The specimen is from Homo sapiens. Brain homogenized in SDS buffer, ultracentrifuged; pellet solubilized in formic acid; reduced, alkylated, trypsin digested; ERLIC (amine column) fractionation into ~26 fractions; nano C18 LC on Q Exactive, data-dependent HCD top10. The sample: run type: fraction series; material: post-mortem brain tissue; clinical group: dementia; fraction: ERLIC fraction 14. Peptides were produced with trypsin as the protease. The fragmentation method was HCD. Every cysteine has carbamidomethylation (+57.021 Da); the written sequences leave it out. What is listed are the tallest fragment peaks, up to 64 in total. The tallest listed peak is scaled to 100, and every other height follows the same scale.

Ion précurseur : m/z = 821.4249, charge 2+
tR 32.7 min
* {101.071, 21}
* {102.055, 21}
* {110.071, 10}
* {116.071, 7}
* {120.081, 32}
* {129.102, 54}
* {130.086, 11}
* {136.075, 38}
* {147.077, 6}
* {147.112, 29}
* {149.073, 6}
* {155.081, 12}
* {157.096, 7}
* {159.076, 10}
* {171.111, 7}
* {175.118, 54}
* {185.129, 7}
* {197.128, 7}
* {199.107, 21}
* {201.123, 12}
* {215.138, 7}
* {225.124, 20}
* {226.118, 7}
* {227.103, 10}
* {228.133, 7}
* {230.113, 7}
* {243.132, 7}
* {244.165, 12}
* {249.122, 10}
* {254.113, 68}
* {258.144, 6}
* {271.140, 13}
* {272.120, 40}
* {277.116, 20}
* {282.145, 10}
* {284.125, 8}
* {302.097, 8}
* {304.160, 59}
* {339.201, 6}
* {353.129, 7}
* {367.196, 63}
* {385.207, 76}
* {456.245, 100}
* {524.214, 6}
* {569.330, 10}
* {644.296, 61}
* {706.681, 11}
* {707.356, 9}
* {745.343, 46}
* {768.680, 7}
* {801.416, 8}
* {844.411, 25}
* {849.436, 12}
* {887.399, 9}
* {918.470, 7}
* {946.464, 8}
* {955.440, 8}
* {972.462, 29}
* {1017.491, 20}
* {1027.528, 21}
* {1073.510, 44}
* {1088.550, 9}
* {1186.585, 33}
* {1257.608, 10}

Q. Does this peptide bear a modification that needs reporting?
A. Yes. Modification(s): acetylation on the N-terminus.

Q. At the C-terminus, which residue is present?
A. Arginine, written R.

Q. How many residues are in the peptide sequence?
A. 15 residues.

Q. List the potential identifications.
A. (+42.01)-GATLALTQVTPQDER
How sure: 99%

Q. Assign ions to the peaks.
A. 101.071 = imm. Q | 102.055 = imm. E | 171.111 = int TP-CO | 175.118 = y1+ | 185.129 = int LA | 197.128 = int TL-H2O | 199.107 = int TP | 201.123 = int VT | 215.138 = int TL | 226.118 = int PQ | 228.133 = int QV | 230.113 = int TQ | 254.113 = b3-H2O+ | 272.120 = b3+ | 304.160 = y2+ | 367.196 = b4-H2O+ | 385.207 = b4+ | 456.245 = b5+ | 569.330 = b6+ | 644.296 = y5+ | 745.343 = y6+ | 844.411 = y7+ | 955.440 = y8-NH3+ | 972.462 = y8+ | 1073.510 = y9+ | 1186.585 = y10+

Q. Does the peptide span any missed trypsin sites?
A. Missed sites: 0.

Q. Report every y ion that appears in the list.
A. y1, y2, y5, y6, y7, y8, y9 and y10.

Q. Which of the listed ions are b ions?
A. b3, b4, b5 and b6.

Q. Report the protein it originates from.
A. Cell surface glycoprotein MUC18 (MCAM, P43121), residues 98 to 112.